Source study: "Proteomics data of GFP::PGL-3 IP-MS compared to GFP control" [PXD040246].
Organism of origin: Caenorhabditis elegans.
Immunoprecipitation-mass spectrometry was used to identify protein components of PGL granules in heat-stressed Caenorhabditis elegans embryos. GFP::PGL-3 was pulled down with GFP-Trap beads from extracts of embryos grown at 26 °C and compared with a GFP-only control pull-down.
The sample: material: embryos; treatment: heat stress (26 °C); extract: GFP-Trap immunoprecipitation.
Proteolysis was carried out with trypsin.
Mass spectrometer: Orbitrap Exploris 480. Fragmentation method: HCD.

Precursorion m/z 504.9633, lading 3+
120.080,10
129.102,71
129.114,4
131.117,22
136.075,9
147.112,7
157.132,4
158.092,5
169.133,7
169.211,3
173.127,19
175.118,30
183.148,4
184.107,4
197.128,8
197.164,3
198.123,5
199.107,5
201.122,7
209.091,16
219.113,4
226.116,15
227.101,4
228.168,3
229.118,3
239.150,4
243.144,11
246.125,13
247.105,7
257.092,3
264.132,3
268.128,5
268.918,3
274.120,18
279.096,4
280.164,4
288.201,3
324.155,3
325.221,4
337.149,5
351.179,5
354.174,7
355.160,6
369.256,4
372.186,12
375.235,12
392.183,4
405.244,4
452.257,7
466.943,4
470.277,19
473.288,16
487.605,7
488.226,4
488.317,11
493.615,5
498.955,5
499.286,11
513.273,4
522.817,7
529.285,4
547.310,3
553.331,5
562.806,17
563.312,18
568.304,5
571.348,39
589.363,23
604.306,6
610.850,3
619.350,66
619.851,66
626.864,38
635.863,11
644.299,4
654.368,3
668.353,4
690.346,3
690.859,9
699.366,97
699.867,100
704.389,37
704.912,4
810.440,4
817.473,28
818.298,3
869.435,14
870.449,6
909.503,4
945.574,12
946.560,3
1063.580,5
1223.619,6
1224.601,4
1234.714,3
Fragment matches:
129.114,imm(R)
158.092,y_1-NH3
175.118,y_1
226.116,b_2-NH3
243.144,b_2
288.201,y_2
325.221,internal-PVK
354.174,b_3-H2O
355.160,b_3-NH3
372.186,b_3
375.235,y_3
405.244,b_7²⁺
466.943,y_12³⁺
473.288,y_8²⁺
488.317,y_4
498.955,precursor-H2O³⁺
499.286,precursor-NH3³⁺
522.817,y_9²⁺
553.331,internal-PVKLD
568.304,b_5
571.348,y_10²⁺
589.363,y_5
626.864,y_11-H2O²⁺
635.863,y_11²⁺
704.389,y_6
817.473,y_7
945.574,y_8
Candidates:
1) NKEPVKLDTLSIR (99%)
Modifications: none | Error: +0.6 ppm | Explained intensity: 31% | Backbone bonds with an ion: 12 of 12 | Protein: Probable small nuclear ribonucleoprotein Sm D1 (snr-3, Q10013) | Precursor neutral mass: 1511.868 Da | Residues whose order the peaks leave open: none